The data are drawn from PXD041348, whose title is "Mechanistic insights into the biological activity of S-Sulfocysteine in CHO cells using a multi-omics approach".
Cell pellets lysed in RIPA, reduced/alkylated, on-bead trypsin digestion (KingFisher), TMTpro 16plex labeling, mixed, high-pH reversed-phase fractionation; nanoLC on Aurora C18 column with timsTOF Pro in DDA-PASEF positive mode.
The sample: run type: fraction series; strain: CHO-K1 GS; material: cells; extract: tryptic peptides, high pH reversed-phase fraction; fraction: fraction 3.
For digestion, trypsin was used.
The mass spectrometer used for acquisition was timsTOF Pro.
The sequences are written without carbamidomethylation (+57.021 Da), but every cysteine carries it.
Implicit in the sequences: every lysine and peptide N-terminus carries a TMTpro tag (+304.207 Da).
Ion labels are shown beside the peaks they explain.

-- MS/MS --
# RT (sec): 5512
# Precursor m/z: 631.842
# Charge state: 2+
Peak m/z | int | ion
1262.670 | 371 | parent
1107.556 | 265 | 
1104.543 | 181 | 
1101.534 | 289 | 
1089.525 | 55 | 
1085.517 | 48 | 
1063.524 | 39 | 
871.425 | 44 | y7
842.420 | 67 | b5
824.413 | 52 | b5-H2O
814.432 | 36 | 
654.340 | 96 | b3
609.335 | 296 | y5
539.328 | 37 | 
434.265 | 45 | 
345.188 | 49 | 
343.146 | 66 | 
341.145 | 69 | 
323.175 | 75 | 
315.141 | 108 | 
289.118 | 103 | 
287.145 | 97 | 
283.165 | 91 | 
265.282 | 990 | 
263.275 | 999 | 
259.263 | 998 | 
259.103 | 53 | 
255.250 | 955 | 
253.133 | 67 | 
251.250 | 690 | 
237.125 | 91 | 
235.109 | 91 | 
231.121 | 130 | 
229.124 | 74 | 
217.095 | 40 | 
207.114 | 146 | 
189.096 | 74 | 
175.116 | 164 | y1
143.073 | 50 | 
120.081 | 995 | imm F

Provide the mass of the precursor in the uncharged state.
It comes to 1261.669 Da, via (m/z − 1.00728) × 2.

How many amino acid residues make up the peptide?
It has 8 residues.

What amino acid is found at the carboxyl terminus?
R = arginine.

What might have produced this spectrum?
SFDTSFVR
Confidence in the match: very strong

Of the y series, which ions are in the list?
y1, y5 and y7.

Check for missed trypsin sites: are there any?
Count: 0.